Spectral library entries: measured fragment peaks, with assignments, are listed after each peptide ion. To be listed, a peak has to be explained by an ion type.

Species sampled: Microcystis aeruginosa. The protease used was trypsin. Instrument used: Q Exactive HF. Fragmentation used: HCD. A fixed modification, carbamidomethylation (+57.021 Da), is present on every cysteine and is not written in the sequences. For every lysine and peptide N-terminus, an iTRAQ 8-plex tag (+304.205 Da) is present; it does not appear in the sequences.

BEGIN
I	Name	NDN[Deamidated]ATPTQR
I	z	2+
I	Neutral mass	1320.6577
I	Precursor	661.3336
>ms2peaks
112.087 [7] (immonium R-NH3)
158.092 [7] (y1-NH3)
173.092 [8] (AT internal)
175.118 [56] (y1)
303.176 [5] (y2)
327.168 [6] (PTQ internal)
419.252 [24] (b1)
484.251 [25] (y4-NH3)
501.278 [20] (y4)
534.279 [35] (b2)
602.327 [8] (y5)
649.305 [37] (b3)
652.827 [5] (precursor-NH3++)
655.353 [7] (y6-H2O)
673.363 [100] (y6)
720.341 [10] (b4)
770.382 [5] (y7-H2O)
771.372 [6] (y7-NH3)
788.388 [41] (y7)
821.389 [8] (b5)
903.415 [7] (y8)
END
How sure: firm

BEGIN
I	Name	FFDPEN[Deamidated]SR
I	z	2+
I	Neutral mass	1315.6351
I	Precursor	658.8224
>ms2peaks
102.055 [3] (immonium E)
112.087 [6] (immonium R-NH3)
158.092 [13] (y1-NH3)
175.119 [36] (y1)
199.107 [3] (PE-CO internal)
227.101 [5] (PE internal)
244.141 [3] (y2-H2O)
245.124 [7] (y2-NH3)
262.151 [100] (y2)
342.130 [9] (DPE internal)
377.177 [8] (y3)
424.283 [7] (a1)
452.275 [18] (b1)
571.357 [3] (a2)
585.261 [5] (y5-H2O)
586.252 [6] (y5-NH3)
599.348 [4] (b2)
603.274 [72] (y5)
714.372 [23] (b3)
END
How sure: firm